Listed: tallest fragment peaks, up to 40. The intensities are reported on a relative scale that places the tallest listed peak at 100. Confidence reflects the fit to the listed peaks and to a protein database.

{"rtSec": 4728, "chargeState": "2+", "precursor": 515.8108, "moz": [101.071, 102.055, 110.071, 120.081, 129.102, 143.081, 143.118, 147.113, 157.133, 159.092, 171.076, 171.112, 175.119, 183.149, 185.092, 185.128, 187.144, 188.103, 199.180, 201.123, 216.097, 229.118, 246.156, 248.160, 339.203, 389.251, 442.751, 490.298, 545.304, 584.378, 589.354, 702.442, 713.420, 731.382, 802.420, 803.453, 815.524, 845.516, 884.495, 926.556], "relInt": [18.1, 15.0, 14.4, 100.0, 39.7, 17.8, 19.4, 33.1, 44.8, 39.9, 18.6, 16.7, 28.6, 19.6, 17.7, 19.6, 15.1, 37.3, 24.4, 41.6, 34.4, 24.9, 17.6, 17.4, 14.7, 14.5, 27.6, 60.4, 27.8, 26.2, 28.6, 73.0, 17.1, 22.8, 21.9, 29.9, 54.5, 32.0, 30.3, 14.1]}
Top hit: NTLLEVLTK
Match probability: 0.85
Other contenders: SQIIESLLK, probability 0.10
The fragments do not clearly separate these candidates.
Mods: none; Chemical formula: C46H83N11O15; Calculated mass: 1029.6070 Da; Precursor error: +0.0 ppm; Intensity explained: 28%; Cleavages seen: 5 of 8; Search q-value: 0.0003; Protein match: Hydrogen peroxide-inducible genes activator (DWX27_01470, A0A3E4KRN6); Protein positions: 280-288; Taxon: Bacteroides intestinalis; Measured neutral mass: 1029.607 Da
Peak labels under the best match: 147.113 [y1] | 248.160 [y2] | 589.354 [y5] | 702.442 [y6] | 815.524 [y7] | 216.097 [b2] | 129.102 [y1-H2O] | 188.103 [a2] | 102.055 [immonium E]

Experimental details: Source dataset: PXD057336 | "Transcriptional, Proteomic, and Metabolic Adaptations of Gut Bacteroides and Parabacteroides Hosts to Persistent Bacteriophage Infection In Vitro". Enzyme: trypsin. Note that the data were acquired on Orbitrap Exploris 480 with HCD fragmentation.